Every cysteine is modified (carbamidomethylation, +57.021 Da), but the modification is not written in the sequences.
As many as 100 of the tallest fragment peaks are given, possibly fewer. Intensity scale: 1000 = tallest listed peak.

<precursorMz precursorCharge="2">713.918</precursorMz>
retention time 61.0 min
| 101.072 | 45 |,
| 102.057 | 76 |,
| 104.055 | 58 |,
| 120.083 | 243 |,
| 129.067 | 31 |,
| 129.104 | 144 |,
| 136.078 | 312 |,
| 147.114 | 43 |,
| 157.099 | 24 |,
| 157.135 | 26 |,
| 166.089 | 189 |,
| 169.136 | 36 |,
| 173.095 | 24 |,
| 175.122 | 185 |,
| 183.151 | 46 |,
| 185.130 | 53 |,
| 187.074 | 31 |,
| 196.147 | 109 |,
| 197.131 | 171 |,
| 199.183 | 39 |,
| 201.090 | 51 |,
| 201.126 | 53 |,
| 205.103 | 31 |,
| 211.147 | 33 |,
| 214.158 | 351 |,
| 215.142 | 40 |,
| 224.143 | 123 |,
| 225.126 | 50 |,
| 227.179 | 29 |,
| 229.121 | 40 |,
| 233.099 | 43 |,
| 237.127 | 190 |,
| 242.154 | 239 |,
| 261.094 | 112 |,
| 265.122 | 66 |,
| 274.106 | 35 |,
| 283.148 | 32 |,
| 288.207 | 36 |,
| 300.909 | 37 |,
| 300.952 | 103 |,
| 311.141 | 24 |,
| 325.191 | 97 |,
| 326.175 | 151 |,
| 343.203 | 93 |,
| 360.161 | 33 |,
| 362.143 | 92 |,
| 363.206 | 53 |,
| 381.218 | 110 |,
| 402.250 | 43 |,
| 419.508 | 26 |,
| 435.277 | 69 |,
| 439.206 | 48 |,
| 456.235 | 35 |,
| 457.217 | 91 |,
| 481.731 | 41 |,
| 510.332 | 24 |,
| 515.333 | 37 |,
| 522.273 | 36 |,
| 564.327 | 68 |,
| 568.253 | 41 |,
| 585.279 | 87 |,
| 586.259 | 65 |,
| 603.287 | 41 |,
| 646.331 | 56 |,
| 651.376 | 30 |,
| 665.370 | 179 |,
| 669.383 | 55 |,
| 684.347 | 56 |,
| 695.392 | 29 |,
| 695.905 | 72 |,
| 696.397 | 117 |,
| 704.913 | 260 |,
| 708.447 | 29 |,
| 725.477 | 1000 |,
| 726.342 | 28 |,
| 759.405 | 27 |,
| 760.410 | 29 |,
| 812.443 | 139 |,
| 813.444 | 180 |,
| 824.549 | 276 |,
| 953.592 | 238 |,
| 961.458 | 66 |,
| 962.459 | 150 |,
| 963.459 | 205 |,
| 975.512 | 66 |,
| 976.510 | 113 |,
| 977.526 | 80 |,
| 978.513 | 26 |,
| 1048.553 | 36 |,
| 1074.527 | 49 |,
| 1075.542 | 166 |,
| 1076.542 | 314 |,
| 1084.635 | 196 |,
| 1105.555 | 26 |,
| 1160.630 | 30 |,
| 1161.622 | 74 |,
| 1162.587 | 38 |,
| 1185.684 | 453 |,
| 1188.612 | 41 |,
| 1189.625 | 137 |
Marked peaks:
  175.122 y1 +R
  288.207 y2 +L
  402.250 y3 +N
  515.333 y4 +L
  725.477 y6 +PI
  824.549 y7 +V
  953.592 y8 +E
  1084.635 y9 +M
  1185.684 y10 +T
  242.154 b2 +QL
  343.203 b3 +T
  603.287 b5 +ME
  708.447 y6-NH3
  224.143 b2-H2O
  225.126 b2-NH3
  325.191 b3-H2O
  326.175 b3-NH3
  456.235 b4-H2O
  457.217 b4-NH3
  585.279 b5-H2O
  586.259 b5-NH3
  684.347 b6-H2O
  101.072 a1
  214.158 a2
  704.913 p-H2O²⁺
  169.136 int. VP-CO
  183.151 int. PI-CO
  197.131 int. VP
  199.183 int. IL-CO
  201.126 int. EV-CO
  205.103 int. TM-CO
  211.147 int. PI
  215.142 int. LT
  227.179 int. IL
  229.121 int. EV
  233.099 int. TM
  261.094 int. ME
  360.161 int. MEV
  362.143 int. TME
  102.057 imm(E)
  104.055 imm(M)
Possible peptides:
- QLTMEVPILNLR (very high)
Theoretical neutral mass: 1425.8014 Da
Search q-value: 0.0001
Observed mass: 1425.821 Da
Stretches of unproven order: Q1-L2, P7-I8
Apparently also in the isolation window: LKESGMISDAEYFTEFLR [z=3] - y3 435.277, b6 646.331, y5 665.370, y6 812.443, y7 975.512

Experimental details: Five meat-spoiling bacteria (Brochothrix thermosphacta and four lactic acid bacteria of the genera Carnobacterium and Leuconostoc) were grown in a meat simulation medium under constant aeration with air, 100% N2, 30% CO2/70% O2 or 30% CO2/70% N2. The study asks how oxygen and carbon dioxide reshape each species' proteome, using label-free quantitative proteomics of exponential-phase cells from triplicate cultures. Sample conditions: material: bacterial cells; medium: meat simulation medium; time: exponential growth phase. Proteins were proteolysed with trypsin. MS2 spectra: HCD, acquired on Q Exactive HF-X.